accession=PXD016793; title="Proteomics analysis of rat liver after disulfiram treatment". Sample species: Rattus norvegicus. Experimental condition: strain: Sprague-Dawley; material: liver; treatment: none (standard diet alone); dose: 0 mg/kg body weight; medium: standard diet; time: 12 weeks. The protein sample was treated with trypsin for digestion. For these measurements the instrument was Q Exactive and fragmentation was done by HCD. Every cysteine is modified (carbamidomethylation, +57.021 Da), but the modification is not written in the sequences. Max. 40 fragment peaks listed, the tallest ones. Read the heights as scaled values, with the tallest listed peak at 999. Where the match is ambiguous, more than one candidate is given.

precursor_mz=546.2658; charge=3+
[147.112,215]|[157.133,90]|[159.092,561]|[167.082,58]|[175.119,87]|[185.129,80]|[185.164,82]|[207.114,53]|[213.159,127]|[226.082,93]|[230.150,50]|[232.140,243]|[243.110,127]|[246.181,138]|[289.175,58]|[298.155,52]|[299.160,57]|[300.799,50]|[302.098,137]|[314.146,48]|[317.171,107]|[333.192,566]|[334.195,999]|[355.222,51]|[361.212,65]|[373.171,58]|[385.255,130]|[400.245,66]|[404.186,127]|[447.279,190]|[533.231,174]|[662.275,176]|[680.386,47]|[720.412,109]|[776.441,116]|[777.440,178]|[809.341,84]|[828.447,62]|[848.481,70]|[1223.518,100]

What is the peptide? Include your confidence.
LATKPETSFEEGDGR
Match confidence: near certain

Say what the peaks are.
y1: 175.12
y2: 232.14
y4: 404.19
y5: 533.23
y6: 662.28
y7: 809.34
y11: 1223.52
b2: 185.13
b8: 828.45
a2: 157.13
internal EGD: 302.10

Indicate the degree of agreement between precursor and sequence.
That is an error of +0.9 ppm, since the calculated m/z is 546.2653.

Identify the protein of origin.
PPFIA binding protein 1 (Ppfibp1, A0A8I6ATF2), residues 438 to 452.